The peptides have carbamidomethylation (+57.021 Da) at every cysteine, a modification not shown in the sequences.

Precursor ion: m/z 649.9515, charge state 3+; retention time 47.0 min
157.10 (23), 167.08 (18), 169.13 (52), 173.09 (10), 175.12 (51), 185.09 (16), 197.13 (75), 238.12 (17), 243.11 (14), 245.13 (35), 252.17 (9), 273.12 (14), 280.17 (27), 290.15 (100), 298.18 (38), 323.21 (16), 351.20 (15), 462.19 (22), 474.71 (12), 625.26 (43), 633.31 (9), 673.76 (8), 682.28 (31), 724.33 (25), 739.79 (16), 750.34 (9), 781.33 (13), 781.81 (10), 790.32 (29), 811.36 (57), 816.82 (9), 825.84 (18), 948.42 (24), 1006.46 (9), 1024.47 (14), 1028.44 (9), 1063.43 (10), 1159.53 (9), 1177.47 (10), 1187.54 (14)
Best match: [Delta:H(2)C(2)]-LGTATDGENDHSVYGDDR - 0.90
Mods: an acetaldehyde adduct on the N-terminus; Precursor error: +4.3 ppm; Bond coverage: 12 of 17; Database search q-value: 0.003; Protein match: 30K protein 8 (100146102, H9J4M4); Precursor neutral mass: 1946.833 Da
Fragment matches: y1 = 175.12, y2 = 290.15, y4 = 462.19, y5 = 625.26, y6 = 724.33, y7 = 811.36, y8 = 948.42, y8 2+ = 474.71, y12 2+ = 682.28, y13 2+ = 739.79, y14 2+ = 790.32, y15 2+ = 825.84, b2 = 197.13, b3 = 298.18, y2-NH3 = 273.12, y12-NH3 2+ = 673.76, y14-NH3 2+ = 781.81, y15-H2O 2+ = 816.82, b3-H2O = 280.17, b4-H2O = 351.20, a2 = 169.13, internal-TA = 173.09

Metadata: Derived from Bombyx mori. Recorded for this sample: material: whole animal; time: egg, freshly laid (white); stage: egg. The peptides result from digestion with trypsin. Mass spectrometer: Orbitrap Exploris 480. Fragmentation method: HCD.